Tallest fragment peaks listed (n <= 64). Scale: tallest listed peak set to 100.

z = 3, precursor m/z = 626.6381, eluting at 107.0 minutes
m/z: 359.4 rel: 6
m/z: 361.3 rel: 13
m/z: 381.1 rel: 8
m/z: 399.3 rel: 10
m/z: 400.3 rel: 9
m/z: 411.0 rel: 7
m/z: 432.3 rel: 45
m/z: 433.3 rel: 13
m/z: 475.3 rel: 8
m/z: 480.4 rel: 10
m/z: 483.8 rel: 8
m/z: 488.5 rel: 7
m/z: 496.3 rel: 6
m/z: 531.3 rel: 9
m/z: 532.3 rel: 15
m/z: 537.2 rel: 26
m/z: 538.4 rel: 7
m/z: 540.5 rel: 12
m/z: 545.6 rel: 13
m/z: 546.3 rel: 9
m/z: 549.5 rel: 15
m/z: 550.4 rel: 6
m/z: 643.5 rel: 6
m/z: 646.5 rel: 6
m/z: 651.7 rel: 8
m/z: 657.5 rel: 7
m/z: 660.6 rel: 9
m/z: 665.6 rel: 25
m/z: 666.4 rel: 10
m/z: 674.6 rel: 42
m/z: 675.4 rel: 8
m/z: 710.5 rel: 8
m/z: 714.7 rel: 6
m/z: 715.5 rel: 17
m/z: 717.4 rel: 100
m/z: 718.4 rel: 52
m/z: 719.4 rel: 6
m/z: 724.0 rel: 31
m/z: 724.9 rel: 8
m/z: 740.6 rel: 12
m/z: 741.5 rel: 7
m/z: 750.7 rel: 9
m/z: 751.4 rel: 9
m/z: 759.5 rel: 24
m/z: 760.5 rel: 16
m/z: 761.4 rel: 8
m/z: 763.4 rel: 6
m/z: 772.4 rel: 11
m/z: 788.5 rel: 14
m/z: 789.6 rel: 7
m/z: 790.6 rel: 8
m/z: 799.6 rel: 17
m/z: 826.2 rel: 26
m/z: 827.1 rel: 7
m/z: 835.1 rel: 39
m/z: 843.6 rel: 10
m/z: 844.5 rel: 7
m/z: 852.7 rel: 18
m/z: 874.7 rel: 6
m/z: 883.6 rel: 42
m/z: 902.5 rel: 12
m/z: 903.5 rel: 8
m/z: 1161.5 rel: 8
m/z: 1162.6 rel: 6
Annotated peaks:
361.3 y2
432.3 y3
531.3 y4
717.4 y5
359.4 y5 2+
788.5 y6
902.5 y7
740.6 y13 2+
399.3 b3
772.4 b7
1161.5 b11
674.6 b12 2+
724.0 b13 2+
759.5 b14 2+
852.7 b15 2+
665.6 b12-H2O 2+
843.6 b15-H2O 2+
433.3 y3 M+1
718.4 y5 M+1
789.6 y6 M+1
903.5 y7 M+1
1162.6 b11 M+1
Potential peptides:
  K[Carboxymethyl]IVSDGNGM[Oxidation]NAWVAWR | fair
Neutral mass: 1876.892 Da

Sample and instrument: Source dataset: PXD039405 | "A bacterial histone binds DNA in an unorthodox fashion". Sample conditions: organism: Bdellovibrio bacteriovorus; material: cells; extract: sucrose gradient top fraction (soluble cytosolic proteins); method: LTQ Orbitrap Velos, CID, 120 min stepped gradient. The digest was prepared with trypsin. Spectra were acquired by CID fragmentation. Fragment m/z values are accurate only to about 0.5.